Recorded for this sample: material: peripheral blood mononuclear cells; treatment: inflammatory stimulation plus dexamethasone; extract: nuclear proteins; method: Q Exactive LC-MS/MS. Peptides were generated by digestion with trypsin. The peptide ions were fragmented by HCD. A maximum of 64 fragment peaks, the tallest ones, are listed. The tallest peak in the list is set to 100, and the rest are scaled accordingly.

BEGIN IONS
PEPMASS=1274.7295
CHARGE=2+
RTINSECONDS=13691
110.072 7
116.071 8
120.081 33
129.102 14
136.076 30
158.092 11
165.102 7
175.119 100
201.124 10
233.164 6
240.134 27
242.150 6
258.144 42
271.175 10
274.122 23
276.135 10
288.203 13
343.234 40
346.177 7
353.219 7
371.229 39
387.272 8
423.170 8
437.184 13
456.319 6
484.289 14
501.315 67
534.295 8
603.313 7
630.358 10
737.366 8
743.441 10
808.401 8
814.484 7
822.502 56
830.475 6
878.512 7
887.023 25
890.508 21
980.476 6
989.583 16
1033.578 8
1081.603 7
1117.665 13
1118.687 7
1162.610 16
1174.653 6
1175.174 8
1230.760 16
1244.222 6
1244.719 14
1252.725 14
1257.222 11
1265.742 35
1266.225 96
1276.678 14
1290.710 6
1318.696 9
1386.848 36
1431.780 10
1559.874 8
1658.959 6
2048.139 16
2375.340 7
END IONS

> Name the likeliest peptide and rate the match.
1. ISGLIYEETRGVLKVFLENVIR, confident

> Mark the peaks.
120.081 (Imm-F), 136.076 (Imm-Y), 158.092 (y1-17), 175.119 (y1), 201.124 (b2), 240.134 (b3-18), 258.144 (b3), 271.175 (y2-17), 288.203 (y2), 343.234 (a4), 353.219 (b4-18), 371.229 (b4), 387.272 (y3), 484.289 (y4-17), 501.315 (y4), 630.358 (y5), 743.441 (y6), 822.502 (y14(2+)), 878.512 (y15-17(2+)), 887.023 (y15(2+)), 890.508 (y7), 989.583 (y8), 1081.603 (b19(2+)), 1117.665 (y9), 1162.610 (b10), 1230.760 (y10), 1266.225 (prec-17(2+)), 1290.710 (a12), 1318.696 (b12), 1386.848 (y12), 1431.780 (b13), 1559.874 (b14), 1658.959 (b15), 2048.139 (b18)

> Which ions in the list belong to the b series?
b2, b3, b4, b10, b12, b13, b14, b15, b18 and b19.

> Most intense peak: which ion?
m/z: 175.119 | Ion: y1 | Description: the last residue (R), charge 1+

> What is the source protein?
Histone H4 (H4C1, P62805), residues 47 to 68.